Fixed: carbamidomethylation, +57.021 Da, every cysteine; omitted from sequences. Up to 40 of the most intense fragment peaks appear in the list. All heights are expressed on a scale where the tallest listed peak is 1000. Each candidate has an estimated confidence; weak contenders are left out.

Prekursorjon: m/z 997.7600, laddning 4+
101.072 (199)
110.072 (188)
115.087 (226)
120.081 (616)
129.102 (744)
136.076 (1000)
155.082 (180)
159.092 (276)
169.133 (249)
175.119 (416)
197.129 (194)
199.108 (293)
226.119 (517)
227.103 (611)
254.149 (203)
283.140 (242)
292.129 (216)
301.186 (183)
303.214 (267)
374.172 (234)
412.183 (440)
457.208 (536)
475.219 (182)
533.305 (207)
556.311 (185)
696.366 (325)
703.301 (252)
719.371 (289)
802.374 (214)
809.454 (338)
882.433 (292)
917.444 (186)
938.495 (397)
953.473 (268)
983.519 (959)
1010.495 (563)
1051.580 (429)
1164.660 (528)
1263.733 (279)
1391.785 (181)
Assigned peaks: [(175.119, "y1 +R"), (303.214, "y2 +K"), (533.305, "y4 +TE"), (696.366, "y5 +Y"), (809.454, "y6 +L"), (938.495, "y7 +E"), (1051.580, "y8 +L"), (1164.660, "y9 +L"), (1263.733, "y10 +V"), (1391.785, "y11 +Q"), (983.519, "y16^2+"), (556.311, "b5"), (719.371, "b6 +Y"), (882.433, "b7 +Y"), (953.473, "b8 +A"), (1010.495, "b9 +G"), (155.082, "int(GP)"), (169.133, "int(PV-28)"), (197.129, "int(PV)"), (199.108, "int(PE-28)"), (226.119, "int(PQ)"), (227.103, "int(PE)"), (254.149, "int(GPV)"), (283.140, "int(PQG)"), (292.129, "int(YQ)"), (374.172, "int(PEF)"), (412.183, "int(PQGE)"), (475.219, "int(PEFT)"), (703.301, "int(PQGEYQ)"), (101.072, "imm(Q)"), (120.081, "imm(F)"), (136.076, "imm(Y)")]
Best match: KGEQIYYAGPVNNPEFTIPQGEYQVLLELYTEKR via the M+1 peak [85%] / none of these [15%]
Elemental formula: C183H276N44O56 | Explained intensity: 82% | Protein's organism: Homo sapiens | Precursor neutral mass: 3987.011 Da (M+1 peak)

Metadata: Sample source (organism): Homo sapiens. Recorded for this sample: material: peripheral blood mononuclear cells; treatment: inflammatory stimulation; extract: cytoplasmic protein fraction; method: Q Exactive, shotgun LC-MS/MS. The proteins had been digested by trypsin. The experiment used HCD for fragmentation.